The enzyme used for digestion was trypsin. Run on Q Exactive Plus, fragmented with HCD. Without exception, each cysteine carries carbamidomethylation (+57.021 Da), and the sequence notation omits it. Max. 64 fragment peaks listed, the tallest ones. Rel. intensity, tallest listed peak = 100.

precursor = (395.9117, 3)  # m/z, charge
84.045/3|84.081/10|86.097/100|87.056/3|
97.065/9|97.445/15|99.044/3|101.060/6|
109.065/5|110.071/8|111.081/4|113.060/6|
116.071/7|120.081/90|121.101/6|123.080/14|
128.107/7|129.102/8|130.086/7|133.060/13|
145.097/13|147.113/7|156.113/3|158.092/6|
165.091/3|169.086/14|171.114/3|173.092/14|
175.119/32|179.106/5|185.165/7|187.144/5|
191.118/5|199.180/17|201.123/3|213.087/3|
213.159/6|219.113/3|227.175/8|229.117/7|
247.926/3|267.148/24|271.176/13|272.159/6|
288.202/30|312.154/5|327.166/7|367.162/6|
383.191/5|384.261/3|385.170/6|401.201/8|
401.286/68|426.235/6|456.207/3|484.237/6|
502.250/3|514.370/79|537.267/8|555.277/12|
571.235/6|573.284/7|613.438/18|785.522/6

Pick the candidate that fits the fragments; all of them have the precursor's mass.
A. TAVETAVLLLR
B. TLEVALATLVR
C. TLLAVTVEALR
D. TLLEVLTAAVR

A (TAVETAVLLLR). Matching b and y ions: 11 for A, 1 for B, 2 for C and 1 for D.

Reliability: 99%
Annotation:
mz,ion
84.045,imm E-H2O
86.097,imm L/I
145.097,a2+
158.092,y1-NH3+
171.114,int. AV
173.092,b2+
175.119,y1+
185.165,int. VL-CO
199.180,int. LL-CO
201.123,int. VE-CO
213.159,int. VL
227.175,int. LL
229.117,int. VE
271.176,y2-NH3+
272.159,b3+
288.202,y2+
383.191,b4-H2O+
384.261,y3-NH3+
401.201,b4+
401.286,y3+
484.237,b5-H2O+
502.250,b5+
514.370,y4+
555.277,b6-H2O+
573.284,b6+
613.438,y5+
785.522,y7+